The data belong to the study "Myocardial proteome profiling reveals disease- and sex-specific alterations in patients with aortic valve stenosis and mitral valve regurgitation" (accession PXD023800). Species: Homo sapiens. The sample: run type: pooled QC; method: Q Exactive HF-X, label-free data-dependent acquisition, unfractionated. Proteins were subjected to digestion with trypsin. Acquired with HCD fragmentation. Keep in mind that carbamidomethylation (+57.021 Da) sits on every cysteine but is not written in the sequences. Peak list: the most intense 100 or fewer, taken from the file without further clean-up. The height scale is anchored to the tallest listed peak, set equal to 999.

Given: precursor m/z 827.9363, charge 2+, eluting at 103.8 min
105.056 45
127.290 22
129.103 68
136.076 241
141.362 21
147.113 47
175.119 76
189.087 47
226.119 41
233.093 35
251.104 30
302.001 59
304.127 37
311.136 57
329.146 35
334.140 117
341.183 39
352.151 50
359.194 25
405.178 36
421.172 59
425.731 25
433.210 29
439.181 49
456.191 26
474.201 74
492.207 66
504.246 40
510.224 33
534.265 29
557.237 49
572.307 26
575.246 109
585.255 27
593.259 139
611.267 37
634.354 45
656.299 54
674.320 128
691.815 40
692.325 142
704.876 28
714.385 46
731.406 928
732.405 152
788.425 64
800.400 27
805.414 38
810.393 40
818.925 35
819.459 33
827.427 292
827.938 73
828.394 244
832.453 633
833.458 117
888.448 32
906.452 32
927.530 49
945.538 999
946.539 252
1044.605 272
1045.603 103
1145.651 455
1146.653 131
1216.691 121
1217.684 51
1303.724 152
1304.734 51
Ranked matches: {"STYSATVLTPGTTVTR": "confident"}
Explained intensity: 75%
Bonds covered: 10 of 15
Species: Homo sapiens
Termini: one end was not made by the enzyme
Fragment assignments:
mz,ion
175.119,y1
634.354,y6
731.406,y7
832.453,y8
945.538,y9
1044.605,y10
1145.651,y11
1216.691,y12
1303.724,y13
189.087,b2
352.151,b3
439.181,b4
510.224,b5
611.267,b6
714.385,y7-NH3
927.530,y9-H2O
334.140,b3-H2O
421.172,b4-H2O
492.207,b5-H2O
593.259,b6-H2O
692.325,b7-H2O
805.414,b8-H2O
906.452,b9-H2O
818.925,p-H2O 2+
827.938,p 2+
233.093,internal YS-H2O
251.104,internal YS
359.194,internal SATV
136.076,immonium Y
732.405,y7 isotope
833.458,y8 isotope
946.539,y9 isotope
1045.603,y10 isotope
1146.653,y11 isotope
1217.684,y12 isotope
1304.734,y13 isotope